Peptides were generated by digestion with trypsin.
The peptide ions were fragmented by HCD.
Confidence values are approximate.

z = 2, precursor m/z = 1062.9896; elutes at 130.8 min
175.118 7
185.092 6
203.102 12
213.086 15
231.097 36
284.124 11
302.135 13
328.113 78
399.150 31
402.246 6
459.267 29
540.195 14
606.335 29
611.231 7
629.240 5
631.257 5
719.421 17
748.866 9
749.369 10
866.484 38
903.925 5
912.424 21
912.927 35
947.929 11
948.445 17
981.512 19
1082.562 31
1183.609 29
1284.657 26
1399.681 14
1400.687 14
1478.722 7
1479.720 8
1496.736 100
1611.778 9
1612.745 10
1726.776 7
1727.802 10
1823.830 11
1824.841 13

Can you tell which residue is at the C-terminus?
Arginine, symbol R.

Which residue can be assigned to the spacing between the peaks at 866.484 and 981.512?
A residue mass of 115.027, that of aspartate (D), matches the observed gap of 115.028.

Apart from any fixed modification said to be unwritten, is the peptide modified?
No, nothing to report.

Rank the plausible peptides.
TEAPDDPDTTTDFLFGGGLR
Chance of being right: 99%
Close rivals: nothing close

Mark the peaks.
175.118 = y1+, 203.102 = a2+, 213.086 = b2-H2O+, 231.097 = b2+, 284.124 = b3-H2O+, 302.135 = b3+, 328.113 = int PDD, 399.150 = int APDD, 402.246 = y4+, 459.267 = y5+, 540.195 = int PDDPD, 606.335 = y6+, 611.231 = b6-H2O+, 629.240 = b6+, 631.257 = int PDTTTD, 719.421 = y7+, 748.866 = y14++, 749.369 = y14++ isotope, 866.484 = y8+, 912.424 = y17++, 912.927 = y17++ isotope, 981.512 = y9+, 1082.562 = y10+, 1183.609 = y11+, 1284.657 = y12+, 1399.681 = y13+, 1400.687 = y13+ isotope, 1478.722 = y14-H2O+, 1479.720 = y14-NH3+, 1496.736 = y14+, 1726.776 = y16+, 1823.830 = y17+, 1824.841 = y17+ isotope